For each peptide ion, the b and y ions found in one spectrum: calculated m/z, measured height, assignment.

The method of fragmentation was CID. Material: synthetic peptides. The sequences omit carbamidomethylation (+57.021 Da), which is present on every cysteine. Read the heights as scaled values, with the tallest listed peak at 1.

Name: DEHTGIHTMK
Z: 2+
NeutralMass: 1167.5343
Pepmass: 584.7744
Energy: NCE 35
moz: [245.077, 278.153, 315.176, 327.148, 379.201, 382.136, 394.210, 446.201, 462.740, 483.183, 511.722, 516.260, 527.261, 540.205, 629.344, 653.289, 686.365, 787.413, 790.348, 891.396, 924.472, 1022.436]
RelativeIntensity: [0.02, 0.06, 0.01, 0.01, 0.14, 0.20, 0.01, 0.06, 1.00, 0.16, 0.10, 0.22, 0.47, 0.08, 0.05, 0.16, 0.42, 0.51, 0.18, 0.09, 0.07, 0.14]
ion: ["b2", "y2", "y5^2", "b6^2", "y3", "b3", "y7^2", "b8^2", "y8^2", "b4", "b9^2", "y4", "y9^2", "b5", "y5", "b6", "y6", "y7", "b7", "b8", "y8", "b9"]

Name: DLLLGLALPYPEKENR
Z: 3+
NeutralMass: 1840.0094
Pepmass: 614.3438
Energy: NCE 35
moz: [175.119, 209.606, 229.118, 273.653, 289.162, 338.175, 342.202, 386.701, 418.204, 455.286, 468.233, 512.308, 516.759, 546.299, 573.301, 608.820, 625.392, 665.362, 675.342, 693.872, 696.429, 712.413, 750.414, 772.395, 806.956, 809.513, 833.956, 863.499, 906.566, 935.458, 1032.511, 1069.629, 1145.595, 1166.682, 1295.725]
RelativeIntensity: [0.01, 0.01, 0.07, 0.01, 0.01, 0.01, 0.18, 0.02, 0.01, 0.13, 0.01, 0.04, 0.26, 0.01, 0.26, 0.02, 0.04, 0.13, 0.01, 1.00, 0.09, 0.01, 0.62, 0.02, 0.43, 0.04, 0.01, 0.01, 0.01, 0.01, 0.01, 0.01, 0.01, 0.01, 0.01]
ion: ["y1", "y3^2", "b2", "y4^2", "y2", "y5^2", "b3", "y6^2", "y3", "b4", "y7^2", "b5", "y8^2", "y4", "y9^2", "y10^2", "b6", "y11^2", "y5", "y12^2", "b7", "b13^2", "y13^2", "y6", "y14^2", "b8", "b15^2", "y15^2", "b9", "y7", "y8", "b10", "y9", "b11", "b12"]

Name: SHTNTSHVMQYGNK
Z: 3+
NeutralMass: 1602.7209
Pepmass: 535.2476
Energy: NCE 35
moz: [220.598, 225.098, 241.124, 261.156, 271.122, 305.153, 314.638, 318.177, 326.146, 370.673, 383.167, 420.208, 432.702, 440.189, 481.241, 488.737, 498.222, 532.253, 541.237, 562.251, 582.777, 609.299, 628.269, 639.798, 643.783, 672.294, 690.322, 729.315, 740.340, 758.852, 765.327, 839.408, 864.396, 976.467, 995.436, 1063.499, 1123.495, 1164.547, 1379.637]
RelativeIntensity: [0.01, 0.20, 0.01, 0.01, 0.01, 0.01, 0.01, 0.02, 0.03, 0.01, 0.21, 0.04, 0.16, 0.01, 0.05, 0.15, 0.04, 0.01, 0.01, 0.06, 0.03, 0.08, 0.04, 0.22, 0.04, 0.06, 1.00, 0.10, 0.39, 0.01, 0.04, 0.19, 0.01, 0.02, 0.01, 0.01, 0.01, 0.01, 0.01]
ion: ["b4^2", "b2", "y4^2", "y2", "b5^2", "y5^2", "b6^2", "y3", "b3", "y6^2", "b7^2", "y7^2", "b8^2", "b4", "y4", "y8^2", "b9^2", "y9^2", "b5", "b10^2", "y10^2", "y5", "b6", "y11^2", "b11^2", "b12^2", "y12^2", "b13^2", "y6", "y13^2", "b7", "y7", "b8", "y8", "b9", "y9", "b10", "y10", "y12"]

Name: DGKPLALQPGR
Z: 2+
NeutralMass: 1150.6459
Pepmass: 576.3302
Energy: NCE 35
moz: [173.056, 175.119, 232.140, 256.147, 285.672, 301.151, 321.190, 329.193, 398.203, 412.237, 426.259, 457.252, 460.764, 490.306, 511.287, 518.817, 570.336, 582.325, 641.373, 695.409, 754.457, 823.467, 851.510, 920.520, 977.541]
RelativeIntensity: [0.01, 0.01, 0.01, 0.01, 0.01, 0.04, 0.01, 0.07, 0.01, 0.01, 0.09, 0.06, 0.01, 0.07, 0.03, 0.28, 0.08, 0.01, 0.08, 0.04, 0.03, 0.06, 1.00, 0.01, 0.01]
ion: ["b2", "y1", "y2", "b5^2", "y5^2", "b3", "y6^2", "y3", "b4", "b8^2", "y8^2", "y4", "b9^2", "y9^2", "b5", "y10^2", "y5", "b6", "y6", "b7", "y7", "b8", "y8", "b9", "b10"]

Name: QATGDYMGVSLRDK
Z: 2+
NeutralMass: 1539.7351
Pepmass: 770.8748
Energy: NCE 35
moz: [262.140, 301.151, 358.172, 418.241, 453.247, 473.199, 531.325, 534.779, 592.292, 618.357, 636.262, 640.309, 671.327, 697.822, 706.846, 717.425, 774.447, 824.324, 905.487, 923.393, 1010.425, 1068.551, 1123.509, 1183.578, 1240.599, 1279.610, 1341.647, 1394.637, 1412.684]
RelativeIntensity: [0.06, 0.07, 0.10, 0.12, 0.06, 0.14, 0.20, 1.00, 0.12, 0.95, 0.04, 0.18, 0.49, 0.92, 0.36, 0.41, 0.42, 0.01, 0.50, 0.15, 0.02, 0.91, 0.02, 0.09, 0.22, 0.07, 0.19, 0.17, 0.09]
ion: ["y2", "b3", "b4", "y3", "y8^2", "b5", "y4", "y9^2", "y10^2", "y5", "b6", "b12^2", "y12^2", "b13^2", "y13^2", "y6", "y7", "b8", "y8", "b9", "b10", "y9", "b11", "y10", "y11", "b12", "y12", "b13", "y13"]

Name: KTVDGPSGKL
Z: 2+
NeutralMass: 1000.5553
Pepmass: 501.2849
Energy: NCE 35
moz: [230.150, 260.197, 317.218, 329.218, 337.179, 343.179, 386.714, 404.250, 435.738, 437.237, 444.245, 558.325, 598.320, 673.352, 685.352, 742.373, 772.420, 870.468, 873.468]
RelativeIntensity: [0.03, 0.03, 0.06, 0.06, 0.01, 0.01, 0.01, 0.01, 0.24, 0.02, 1.00, 0.86, 0.01, 0.13, 0.12, 0.24, 0.18, 0.08, 0.41]
ion: ["b2", "y2", "y3", "b3", "y7^2", "b7^2", "y8^2", "y4", "b9^2", "y9^2", "b4", "y6", "b6", "y7", "b7", "b8", "y8", "b9", "y9"]

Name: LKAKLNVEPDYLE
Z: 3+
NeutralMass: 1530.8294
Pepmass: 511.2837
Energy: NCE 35
moz: [148.060, 157.115, 221.163, 242.186, 261.145, 313.223, 441.318, 448.782, 497.308, 539.235, 554.822, 610.314, 636.288, 636.353, 645.832, 668.445, 692.895, 765.330, 767.514, 864.399, 896.556, 993.609, 1091.526, 1108.636, 1271.699]
RelativeIntensity: [0.06, 0.01, 0.01, 0.01, 0.04, 0.01, 0.01, 0.01, 0.01, 0.01, 0.02, 0.01, 0.26, 0.26, 0.01, 0.01, 1.00, 0.01, 0.01, 0.01, 0.01, 0.01, 0.01, 0.01, 0.01]
ion: ["y1", "b3^2", "b4^2", "b2", "y2", "b3", "b4", "b8^2", "b9^2", "y4", "b10^2", "y10^2", "y5", "b11^2", "y11^2", "b6", "b12^2", "y6", "b7", "y7", "b8", "b9", "y9", "b10", "b11"]

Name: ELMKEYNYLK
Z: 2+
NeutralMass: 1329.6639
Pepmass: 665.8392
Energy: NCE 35
moz: [243.134, 260.197, 374.174, 415.208, 423.260, 454.713, 479.256, 502.269, 536.244, 537.303, 544.776, 592.786, 601.318, 631.312, 700.366, 794.375, 829.409, 908.418, 957.504, 1071.482, 1088.544, 1184.566, 1201.629]
RelativeIntensity: [0.13, 0.18, 0.04, 0.01, 0.11, 0.01, 0.21, 0.04, 0.06, 0.17, 0.77, 0.04, 0.45, 0.10, 0.54, 0.11, 1.00, 0.11, 0.58, 0.23, 0.29, 0.25, 0.01]
ion: ["b2", "y2", "b3", "y6^2", "y3", "b7^2", "y7^2", "b4", "b8^2", "y4", "y8^2", "b9^2", "y9^2", "b5", "y5", "b6", "y6", "b7", "y7", "b8", "y8", "b9", "y9"]

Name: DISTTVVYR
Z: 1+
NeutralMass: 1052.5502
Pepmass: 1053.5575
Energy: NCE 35
moz: [316.150, 338.182, 417.198, 437.251, 518.246, 536.319, 617.314, 637.367, 716.383, 738.414, 825.446, 879.446, 938.531]
RelativeIntensity: [0.01, 0.01, 0.01, 0.02, 0.01, 0.03, 0.02, 0.02, 0.01, 0.02, 0.04, 0.01, 1.00]
ion: ["b3", "y2", "b4", "y3", "b5", "y4", "b6", "y5", "b7", "y6", "y7", "b8", "y8"]

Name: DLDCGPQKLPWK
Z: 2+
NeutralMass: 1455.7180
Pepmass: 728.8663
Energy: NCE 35
moz: [229.118, 333.192, 344.145, 430.245, 448.771, 457.705, 477.282, 504.176, 514.247, 543.329, 557.297, 561.197, 562.774, 614.811, 655.814, 658.250, 671.353, 671.424, 786.309, 799.482, 896.535, 914.404, 953.557, 1027.488, 1113.587, 1124.541, 1228.614, 1310.620, 1341.698]
RelativeIntensity: [0.02, 0.11, 0.05, 0.89, 0.04, 0.01, 0.03, 0.03, 0.02, 0.24, 0.82, 0.02, 0.04, 0.36, 0.07, 0.01, 0.68, 0.68, 0.05, 0.07, 0.18, 0.14, 0.21, 1.00, 0.11, 0.03, 0.05, 0.18, 0.01]
ion: ["b2", "y2", "b3", "y3", "y7^2", "b8^2", "y8^2", "b4", "b9^2", "y4", "y9^2", "b5", "b10^2", "y10^2", "b11^2", "b6", "y11^2", "y5", "b7", "y6", "y7", "b8", "y8", "b9", "y9", "b10", "y10", "b11", "y11"]

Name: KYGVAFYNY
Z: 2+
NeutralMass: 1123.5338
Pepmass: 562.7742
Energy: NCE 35
moz: [182.081, 224.631, 292.166, 296.124, 349.187, 415.216, 448.255, 459.187, 472.237, 519.293, 606.256, 666.361, 677.293, 776.361, 829.424, 833.383, 943.467, 996.446]
RelativeIntensity: [0.31, 0.01, 0.09, 0.44, 0.02, 0.03, 0.86, 0.76, 0.28, 0.55, 0.35, 1.00, 0.42, 0.04, 0.77, 0.09, 0.98, 0.01]
ion: ["y1", "b4^2", "b2", "y2", "b3", "b7^2", "b4", "y3", "b8^2", "b5", "y4", "b6", "y5", "y6", "b7", "y7", "b8", "y8"]

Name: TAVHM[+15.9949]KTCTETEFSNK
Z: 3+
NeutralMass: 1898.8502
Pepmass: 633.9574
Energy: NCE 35
moz: [205.113, 261.156, 272.160, 342.679, 348.188, 363.177, 393.202, 409.219, 427.698, 473.218, 478.222, 495.256, 523.742, 556.255, 558.237, 588.263, 608.761, 624.299, 638.787, 672.809, 684.350, 703.308, 725.346, 746.326, 776.842, 785.397, 814.856, 820.358, 854.389, 864.390, 899.909, 945.428, 955.437, 1046.476, 1115.467, 1175.518, 1216.515, 1276.566, 1344.610, 1405.609, 1491.645]
RelativeIntensity: [0.01, 0.03, 0.05, 0.02, 0.05, 0.03, 0.03, 0.09, 0.02, 0.11, 0.03, 0.20, 0.06, 0.12, 0.03, 0.20, 0.06, 0.28, 0.01, 0.10, 0.06, 0.17, 0.29, 0.45, 0.09, 0.05, 1.00, 0.06, 0.16, 0.36, 0.02, 0.01, 0.18, 0.01, 0.05, 0.01, 0.04, 0.01, 0.01, 0.01, 0.01]
ion: ["b4^2", "y2", "b3", "b6^2", "y3", "y6^2", "b7^2", "b4", "y7^2", "b8^2", "y8^2", "y4", "b9^2", "b5", "y9^2", "b10^2", "y10^2", "y5", "b11^2", "y11^2", "b6", "b12^2", "y6", "y12^2", "b13^2", "b7", "y13^2", "b14^2", "y7", "y14^2", "y15^2", "b8", "y8", "b9", "y9", "b10", "y10", "b11", "y11", "b12", "y12"]

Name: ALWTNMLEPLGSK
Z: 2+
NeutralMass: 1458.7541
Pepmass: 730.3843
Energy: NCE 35
moz: [234.145, 291.166, 315.676, 371.208, 372.219, 404.250, 437.739, 472.255, 494.760, 501.303, 545.284, 586.298, 630.346, 638.324, 694.866, 717.339, 743.430, 830.423, 874.470, 959.466, 988.513, 1056.518, 1089.561, 1169.602, 1226.624, 1275.640, 1313.656]
RelativeIntensity: [0.01, 0.10, 0.01, 0.09, 0.01, 0.02, 0.01, 0.10, 0.01, 1.00, 0.01, 0.07, 0.70, 0.76, 0.07, 0.31, 0.55, 0.23, 0.27, 0.48, 0.29, 0.01, 0.31, 0.17, 0.05, 0.09, 0.07]
ion: ["y2", "y3", "y6^2", "b3", "y7^2", "y4", "y8^2", "b4", "y9^2", "y5", "y10^2", "b5", "y6", "y11^2", "y12^2", "b6", "y7", "b7", "y8", "b8", "y9", "b9", "y10", "b10", "b11", "y11", "b12"]